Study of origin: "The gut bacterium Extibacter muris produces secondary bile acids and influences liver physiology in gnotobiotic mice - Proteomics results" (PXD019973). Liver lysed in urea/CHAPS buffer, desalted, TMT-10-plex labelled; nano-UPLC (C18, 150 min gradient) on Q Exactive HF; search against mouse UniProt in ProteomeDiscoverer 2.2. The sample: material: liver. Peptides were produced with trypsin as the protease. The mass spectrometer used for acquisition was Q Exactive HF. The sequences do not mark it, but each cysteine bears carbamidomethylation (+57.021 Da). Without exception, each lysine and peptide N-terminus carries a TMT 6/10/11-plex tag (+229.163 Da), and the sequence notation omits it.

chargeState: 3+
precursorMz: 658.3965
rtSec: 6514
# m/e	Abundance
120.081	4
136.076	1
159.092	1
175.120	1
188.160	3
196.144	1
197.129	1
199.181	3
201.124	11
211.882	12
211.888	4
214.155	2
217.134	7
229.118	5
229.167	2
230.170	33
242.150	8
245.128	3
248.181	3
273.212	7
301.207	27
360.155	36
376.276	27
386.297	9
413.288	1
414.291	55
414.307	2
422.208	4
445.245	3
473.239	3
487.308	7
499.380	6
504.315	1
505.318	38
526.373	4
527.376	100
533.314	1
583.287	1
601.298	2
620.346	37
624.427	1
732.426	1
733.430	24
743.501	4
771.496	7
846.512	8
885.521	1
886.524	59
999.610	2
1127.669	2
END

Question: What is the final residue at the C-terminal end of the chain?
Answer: Residue: lysine (K).

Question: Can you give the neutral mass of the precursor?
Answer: A neutral mass of 1972.168 Da follows from (m/z − 1.00728) × 3.

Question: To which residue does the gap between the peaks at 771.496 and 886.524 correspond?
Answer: The spacing of 115.028 matches aspartate (D), whose residue mass is 115.027.

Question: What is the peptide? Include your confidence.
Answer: AILPFDLQIIDEK
Probability correct: 99%

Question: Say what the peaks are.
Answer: [(376.28, "y1"), (505.32, "y2"), (620.35, "y3"), (733.43, "y4"), (846.51, "y5"), (301.21, "b1"), (414.29, "b2"), (527.38, "b3"), (624.43, "b4"), (771.50, "b5"), (886.52, "b6"), (999.61, "b7"), (1127.67, "b8"), (487.31, "y2-H2O"), (273.21, "a1"), (386.30, "a2"), (499.38, "a3"), (743.50, "a5"), (201.12, "internal-DL-CO"), (214.16, "internal-LQ-CO"), (217.13, "internal-PF-CO"), (229.12, "internal-DL"), (242.15, "internal-LQ"), (245.13, "internal-PF"), (360.16, "internal-PFD"), (473.24, "internal-LPFD"), (601.30, "internal-PFDLQ"), (120.08, "immonium F"), (230.17, "whole tag")]

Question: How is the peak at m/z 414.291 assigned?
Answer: Peak m/z 414.291 -> b2: the first 2 residues (AI), charge 1+.